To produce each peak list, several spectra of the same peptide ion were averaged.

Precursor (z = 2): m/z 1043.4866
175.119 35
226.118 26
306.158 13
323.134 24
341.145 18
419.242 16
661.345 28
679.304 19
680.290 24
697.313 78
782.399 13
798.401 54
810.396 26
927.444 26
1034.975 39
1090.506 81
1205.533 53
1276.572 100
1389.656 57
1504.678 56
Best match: Q[Gln->pyro-Glu]LDNKDIADYEHNQLMR
Posterior probability: 0.99
Monoisotopic mass: 2084.9586 Da; Bond coverage: 11 of 16; Species: Escherichia coli; Residues whose order the peaks leave open: Q1-K5, N13-Q14
Assignments:
175.12: y1+
306.16: y2+
419.24: y3+
661.35: y5+
798.40: y6+
927.44: y7+
1090.51: y8+
1205.53: y9+
1276.57: y10+
1389.66: y11+
1504.68: y12+
697.31: b6+
810.40: b7+
679.30: b6-H2O+
680.29: b6-NH3+
782.40: a7+
1034.98: precursor-NH3++

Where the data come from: Species sampled: Escherichia coli. Fragmentation method: HCD.